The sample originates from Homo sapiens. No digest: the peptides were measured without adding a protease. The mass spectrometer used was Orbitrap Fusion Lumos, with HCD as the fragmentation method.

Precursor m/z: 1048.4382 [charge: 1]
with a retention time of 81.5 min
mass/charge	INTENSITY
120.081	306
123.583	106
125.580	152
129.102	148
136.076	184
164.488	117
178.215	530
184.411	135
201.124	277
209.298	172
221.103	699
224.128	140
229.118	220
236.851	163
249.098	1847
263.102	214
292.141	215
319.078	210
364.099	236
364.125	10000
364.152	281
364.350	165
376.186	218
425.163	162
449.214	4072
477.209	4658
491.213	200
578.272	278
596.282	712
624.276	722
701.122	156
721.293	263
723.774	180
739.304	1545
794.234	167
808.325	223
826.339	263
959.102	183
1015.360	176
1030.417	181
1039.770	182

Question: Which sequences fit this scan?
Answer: [Gln->pyro-Glu]-QHDLFDSGF
Estimated confidence: 0.99

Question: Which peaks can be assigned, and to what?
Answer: 425.163 -> y4, 249.098 -> b2 +[Gln->pyro-Glu]-QH, 364.125 -> b3 +D, 477.209 -> b4 +L, 624.276 -> b5 +F, 739.304 -> b6 +D, 826.339 -> b7 +S, 721.293 -> b6-H2O, 808.325 -> b7-H2O, 221.103 -> a2, 449.214 -> a4, 596.282 -> a5, 1030.417 -> p-H2O, 201.124 -> int DL-CO, 229.118 -> int DL, 263.102 -> int FD, 376.186 -> int DLF, 491.213 -> int DLFD, 120.081 -> F immonium

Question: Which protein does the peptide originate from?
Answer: THO complex subunit 4 (ALYREF, Q86V81), residues 88 to 96.

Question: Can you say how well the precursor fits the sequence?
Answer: The deviation from the calculated m/z of 1048.4371 is +1.1 ppm.

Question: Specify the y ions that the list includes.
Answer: y4.